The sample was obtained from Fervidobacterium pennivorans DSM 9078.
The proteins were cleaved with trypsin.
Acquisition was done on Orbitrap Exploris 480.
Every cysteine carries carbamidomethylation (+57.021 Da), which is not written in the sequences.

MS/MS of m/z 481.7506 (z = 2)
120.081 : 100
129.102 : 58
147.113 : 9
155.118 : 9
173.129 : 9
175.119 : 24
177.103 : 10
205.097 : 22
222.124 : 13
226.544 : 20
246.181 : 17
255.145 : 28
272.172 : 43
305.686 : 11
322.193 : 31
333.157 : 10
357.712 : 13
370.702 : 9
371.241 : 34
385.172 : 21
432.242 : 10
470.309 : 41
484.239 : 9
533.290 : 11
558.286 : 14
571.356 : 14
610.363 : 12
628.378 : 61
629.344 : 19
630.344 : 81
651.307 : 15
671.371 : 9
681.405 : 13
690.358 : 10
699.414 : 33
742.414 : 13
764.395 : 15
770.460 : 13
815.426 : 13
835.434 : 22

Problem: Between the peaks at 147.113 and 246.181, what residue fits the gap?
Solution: Difference 99.068, in line with valine (V) (residue mass 99.068).

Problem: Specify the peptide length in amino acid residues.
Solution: 9 residues in total.

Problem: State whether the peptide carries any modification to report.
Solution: None.

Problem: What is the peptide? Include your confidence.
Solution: FGQPTGEVK (confidence 99%)

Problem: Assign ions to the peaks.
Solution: 147.113 is y1, 246.181 is y2, 432.242 is y4, 533.290 is y5, 630.344 is y6, 815.426 is y8, 205.097 is b2, 333.157 is b3, 129.102 is y1-H2O, 370.702 is y7-H2O++, 177.103 is a2, 385.172 is int. PTGE, 484.239 is int. PTGEV, 120.081 is immonium F

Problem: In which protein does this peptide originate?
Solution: Na+/H+ antiporter (Ferpe_1143, H9UCK1), residues 237 to 245.

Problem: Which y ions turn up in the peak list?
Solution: y1, y2, y4, y5, y6 and y8.

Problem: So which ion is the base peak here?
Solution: That peak, m/z 120.081, is immonium F: the immonium ion of phenylalanine.

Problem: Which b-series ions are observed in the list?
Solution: b2 and b3.